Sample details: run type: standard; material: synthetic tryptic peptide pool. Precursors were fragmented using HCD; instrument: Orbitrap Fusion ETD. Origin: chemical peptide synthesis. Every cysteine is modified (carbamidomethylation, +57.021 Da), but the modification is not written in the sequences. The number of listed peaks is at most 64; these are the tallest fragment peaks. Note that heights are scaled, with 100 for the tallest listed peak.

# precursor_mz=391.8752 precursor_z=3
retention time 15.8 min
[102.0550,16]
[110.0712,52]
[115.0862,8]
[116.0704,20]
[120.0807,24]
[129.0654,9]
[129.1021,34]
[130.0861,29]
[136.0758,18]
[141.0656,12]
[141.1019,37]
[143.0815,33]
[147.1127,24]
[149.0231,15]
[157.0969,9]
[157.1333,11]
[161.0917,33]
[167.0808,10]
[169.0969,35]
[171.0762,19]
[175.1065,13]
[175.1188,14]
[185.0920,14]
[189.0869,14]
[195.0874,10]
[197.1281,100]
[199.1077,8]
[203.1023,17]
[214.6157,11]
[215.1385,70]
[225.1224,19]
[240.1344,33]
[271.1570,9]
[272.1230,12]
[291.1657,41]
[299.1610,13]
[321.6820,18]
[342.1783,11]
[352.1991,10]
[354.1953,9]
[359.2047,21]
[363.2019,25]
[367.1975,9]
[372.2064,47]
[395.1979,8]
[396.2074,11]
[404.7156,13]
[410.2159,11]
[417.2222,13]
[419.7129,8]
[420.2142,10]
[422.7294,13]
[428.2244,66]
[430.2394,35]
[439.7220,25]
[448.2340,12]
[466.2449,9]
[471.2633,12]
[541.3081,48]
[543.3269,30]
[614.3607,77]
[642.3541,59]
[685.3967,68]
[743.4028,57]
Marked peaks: a1 = 102.0550, Imm-H = 110.0712, y1-H2O = 129.1021, y1-NH3 = 130.0861, y1 = 147.1127, y4 2+ = 214.6157, a2 = 215.1385, b2-H2O = 225.1224, y5 2+ = 271.1570, y3 = 291.1657, y6 2+ = 321.6820, int(TIH) = 352.1991, y7-H2O 2+ = 363.2019, y7 2+ = 372.2064, int(IHGS) = 395.1979, y4-H2O = 410.2159, y8 2+ = 422.7294, y4 = 428.2244, y9 2+ = 466.2449, y5 = 541.3081, y6 = 642.3541, y7 = 743.4028
Proposed peptides:
- ELSTTTIHGSK (confidence 99%)
Mods: none
Calculated monoisotopic mass: 1172.6037 Da
Precursor error: +0.0 ppm
Explained intensity: 43%
Cleavages seen: 8 of 10
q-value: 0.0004
Precursor neutral mass: 1172.604 Da